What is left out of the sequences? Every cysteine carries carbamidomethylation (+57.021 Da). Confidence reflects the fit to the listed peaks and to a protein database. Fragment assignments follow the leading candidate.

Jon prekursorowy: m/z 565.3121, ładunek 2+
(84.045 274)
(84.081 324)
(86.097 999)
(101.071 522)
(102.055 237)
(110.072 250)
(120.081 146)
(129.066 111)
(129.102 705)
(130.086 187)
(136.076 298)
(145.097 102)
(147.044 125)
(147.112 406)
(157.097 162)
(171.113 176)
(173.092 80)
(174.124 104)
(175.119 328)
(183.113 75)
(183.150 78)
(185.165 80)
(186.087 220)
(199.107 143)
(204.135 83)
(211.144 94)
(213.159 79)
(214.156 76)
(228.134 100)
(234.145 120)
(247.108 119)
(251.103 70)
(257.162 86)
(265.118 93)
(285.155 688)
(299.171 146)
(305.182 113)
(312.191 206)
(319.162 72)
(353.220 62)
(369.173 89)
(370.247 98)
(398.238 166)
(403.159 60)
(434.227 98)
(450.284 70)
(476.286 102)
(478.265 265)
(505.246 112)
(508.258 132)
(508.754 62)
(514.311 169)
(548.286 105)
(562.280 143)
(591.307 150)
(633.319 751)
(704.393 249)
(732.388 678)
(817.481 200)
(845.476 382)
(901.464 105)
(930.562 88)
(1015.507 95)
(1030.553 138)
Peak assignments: y1 at 147.112 | y2 at 234.145 | y3 at 305.182 | y4 at 434.227 | y5 at 562.280 | y6 at 633.319 | y7 at 732.388 | y8 at 845.476 | y10 at 1030.553 | b2 at 157.097 | b3 at 285.155 | b4 at 398.238 | y1-NH3 at 130.086 | y9-H2O^2 at 478.265 | a2 at 129.102 | a3 at 257.162 | a4 at 370.247 | internal VA at 171.113 | internal LV-CO at 185.165 | internal GQ at 186.087 | internal LV at 213.159 | internal GQL at 299.171 | immonium E-H2O at 84.045 | immonium K-NH3 at 84.081 | immonium L/I at 86.097 | immonium Q at 101.071 | immonium E at 102.055
Sequences that fit:
  VGQLVAQEASK (0.99)
Formula: C48H84N14O17 | Monoisotopic mass: 1128.6139 Da | Precursor error: -3.8 ppm | Bond coverage: 10 of 10 | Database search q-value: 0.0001 | Neutral mass: 1128.610 Da

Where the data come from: Cleaved with trypsin.